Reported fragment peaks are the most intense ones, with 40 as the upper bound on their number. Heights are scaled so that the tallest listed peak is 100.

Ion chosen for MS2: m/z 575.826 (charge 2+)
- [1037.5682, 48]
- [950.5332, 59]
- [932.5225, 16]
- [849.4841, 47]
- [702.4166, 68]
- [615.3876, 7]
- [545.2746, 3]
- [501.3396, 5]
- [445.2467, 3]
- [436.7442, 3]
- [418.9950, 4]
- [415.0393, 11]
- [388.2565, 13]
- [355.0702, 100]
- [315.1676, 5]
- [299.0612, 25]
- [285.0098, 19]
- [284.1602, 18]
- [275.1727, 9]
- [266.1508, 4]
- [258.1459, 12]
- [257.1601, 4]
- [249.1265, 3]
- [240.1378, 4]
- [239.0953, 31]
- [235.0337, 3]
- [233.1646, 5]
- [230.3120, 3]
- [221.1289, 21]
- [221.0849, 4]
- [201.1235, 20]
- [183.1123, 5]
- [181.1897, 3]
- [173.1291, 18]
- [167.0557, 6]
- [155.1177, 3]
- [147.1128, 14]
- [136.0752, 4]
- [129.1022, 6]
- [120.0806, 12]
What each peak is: 147.1128 is y1+, 275.1727 is y2+, 388.2565 is y3+, 501.3396 is y4+, 615.3876 is y5+, 702.4166 is y6+, 849.4841 is y7+, 950.5332 is y8+, 1037.5682 is y9+, 201.1235 is b2+, 129.1022 is y1-H2O+, 257.1601 is y2-H2O+, 258.1459 is y2-NH3+, 932.5225 is y8-H2O+, 183.1123 is b2-H2O+, 284.1602 is b3-H2O+, 173.1291 is a2+, 221.1289 is internal TF-CO, 249.1265 is internal TF, 315.1676 is internal SNL, 120.0806 is immonium F
Best hit: LSTFSNLLQK - 99%
Monoisotopic mass: 1149.6394 Da
Matched intensity: 63%
Cleavages seen: 9 of 9
Measured neutral mass: 1149.637 Da
Stretches of unproven order: none

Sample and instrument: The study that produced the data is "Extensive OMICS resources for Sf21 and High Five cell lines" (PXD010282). Species listed for the study: Spodoptera frugiperda and Trichoplusia ni. Proteins were cut into peptides with trypsin. Peaks come from MaxQuant's processed lists, in which most multiply charged fragments are given as 1+.